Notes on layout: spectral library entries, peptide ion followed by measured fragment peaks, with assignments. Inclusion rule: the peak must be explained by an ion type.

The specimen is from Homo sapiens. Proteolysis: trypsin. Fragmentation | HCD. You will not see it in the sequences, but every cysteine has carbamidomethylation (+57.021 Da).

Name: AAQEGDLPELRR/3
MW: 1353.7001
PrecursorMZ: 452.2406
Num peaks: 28
101.072 24 immonium Q
112.087 2 immonium R-NH3
115.087 44 a2
143.082 37 b2
175.119 14 y1
200.103 8 internal-AQ
222.656 7 y3++
230.113 3 internal-QE-CO
240.098 3 internal-QE-H2O
258.109 3 internal-QE
271.141 6 b3
335.704 24 y5++
383.240 2 y6-H2O++
392.245 100 y6++
400.184 3 b4
404.881 2 y10+++
428.559 2 y11+++
449.759 7 y7++
469.265 3 y8-H2O++
478.270 68 y8++
533.786 13 y9-H2O++
542.791 83 y9++
597.816 16 y10-H2O++
598.309 65 y10-NH3++
606.821 64 y10++
642.339 21 y11++
653.373 8 y5-NH3
670.401 2 y5
Estimated confidence: 99%

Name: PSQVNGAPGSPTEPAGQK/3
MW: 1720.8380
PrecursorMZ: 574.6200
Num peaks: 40
101.072 18 immonium Q
127.087 8 internal-PG-CO
129.103 23 y1-H2O
130.087 11 y1-NH3
147.113 15 y1
155.082 46 internal-PG
157.097 9 a2
171.113 8 internal-PT-CO
181.097 10 internal-PT-H2O
185.092 13 b2
199.108 12 internal-PT
214.119 21 internal-VN
224.103 11 internal-PGS-H2O
242.114 46 internal-PGS
295.140 15 b3-H2O
313.151 34 b3
332.193 14 y3
354.177 17 internal-PAGQ
412.219 19 b4
414.217 51 y8++
448.727 31 y9-H2O++
500.283 100 y5
525.765 11 y11-H2O++
526.264 16 b5
534.770 25 y11++
566.257 20 b6-NH3
583.284 26 b6
611.315 17 y6-H2O
626.327 11 a7
629.326 21 y6
636.311 11 b7-H2O
637.294 25 b7-NH3
654.321 24 b7
730.374 38 y7
809.420 14 y8-H2O
827.427 85 y8
914.459 14 y9
971.481 31 y10
1050.527 12 y11-H2O
1068.534 22 y11
Estimated confidence: 99%

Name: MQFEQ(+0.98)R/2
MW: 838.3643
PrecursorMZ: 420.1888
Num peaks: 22
120.081 3 immonium F
158.092 2 y1-NH3
175.118 15 y1
232.112 2 a2
243.079 13 b2-NH3
249.121 2 internal-FE-CO
260.106 21 b2
277.118 2 internal-FE
286.150 2 y2-H2O
287.134 3 y2-NH3
304.160 29 y2
345.663 13 y5-H2O++
407.172 1 b3
411.675 1 precursor-NH3++
415.193 3 y3-H2O
433.203 15 y3
562.260 1 y4-H2O
563.245 3 y4-NH3
580.271 100 y4
690.319 11 y5-H2O
691.304 35 y5-NH3
708.329 33 y5
Estimated confidence: 99%